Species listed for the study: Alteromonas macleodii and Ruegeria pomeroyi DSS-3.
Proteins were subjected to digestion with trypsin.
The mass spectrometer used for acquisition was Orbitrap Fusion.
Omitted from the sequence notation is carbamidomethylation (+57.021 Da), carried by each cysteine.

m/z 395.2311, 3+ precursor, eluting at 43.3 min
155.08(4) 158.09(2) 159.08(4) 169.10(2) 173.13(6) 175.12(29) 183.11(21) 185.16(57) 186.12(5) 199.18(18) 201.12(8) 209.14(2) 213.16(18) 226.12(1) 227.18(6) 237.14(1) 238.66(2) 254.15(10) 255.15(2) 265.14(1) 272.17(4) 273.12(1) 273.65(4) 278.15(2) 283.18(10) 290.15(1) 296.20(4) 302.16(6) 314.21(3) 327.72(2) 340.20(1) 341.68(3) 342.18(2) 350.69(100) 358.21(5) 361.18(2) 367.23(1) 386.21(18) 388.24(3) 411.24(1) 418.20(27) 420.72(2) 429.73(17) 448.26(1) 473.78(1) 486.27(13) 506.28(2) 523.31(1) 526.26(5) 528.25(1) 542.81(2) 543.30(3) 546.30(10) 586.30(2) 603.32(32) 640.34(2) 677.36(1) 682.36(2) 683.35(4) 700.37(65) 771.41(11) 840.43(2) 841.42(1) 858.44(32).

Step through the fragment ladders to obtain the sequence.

At charge 3+, a precursor m/z of 395.2311 gives a neutral mass of 1182.671 Da.

The y ladder begins at 19.018 (water plus a proton) and is read from the C-terminus:
y1 175.12: +156.10 = R
y2 290.15: +115.03 = D
y3 361.18: +71.03 = A
y4 418.20: +57.02 = G
y5 546.30: +128.10 = K
y6 603.32: +57.02 = G
y7 700.37: +97.05 = P
y8 771.41: +71.04 = A
y9 858.44: +87.03 = S
What is left from the last y ion to MH+: 325.24 = residues left unassigned

From these steps alone: (325.24 Da)SAPGKGADR.

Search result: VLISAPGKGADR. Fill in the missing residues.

VLI weighs 325.237, for the gap of 325.24.
Its calculated mass is 1182.672 Da, and the precursor gives 1182.671.

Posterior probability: 0.99
Peak identities: 175.12 y1; 290.15 y2; 361.18 y3; 418.20 y4; 546.30 y5; 273.65 y5^2+; 603.32 y6; 302.16 y6^2+; 700.37 y7; 350.69 y7^2+; 771.41 y8; 386.21 y8^2+; 858.44 y9; 429.73 y9^2+; 486.27 y10^2+; 542.81 y11^2+; 213.16 b2; 158.09 y1-NH3; 273.12 y2-NH3; 265.14 y5-NH3^2+; 586.30 y6-NH3; 682.36 y7-H2O; 683.35 y7-NH3; 341.68 y7-H2O^2+; 840.43 y9-H2O; 841.42 y9-NH3; 420.72 y9-H2O^2+; 185.16 a2; 155.08 int. PG; 159.08 int. SA; 169.10 int. AP; 173.13 int. IS-CO; 183.11 int. IS-H2O; 186.12 int. GK; 199.18 int. LI-CO; 201.12 int. IS; 226.12 int. APG; 227.18 int. LI; 283.18 int. PGK; 296.20 int. LIS-H2O; 314.21 int. LIS; 340.20 int. PGKG; 411.24 int. PGKGA; 526.26 int. PGKGAD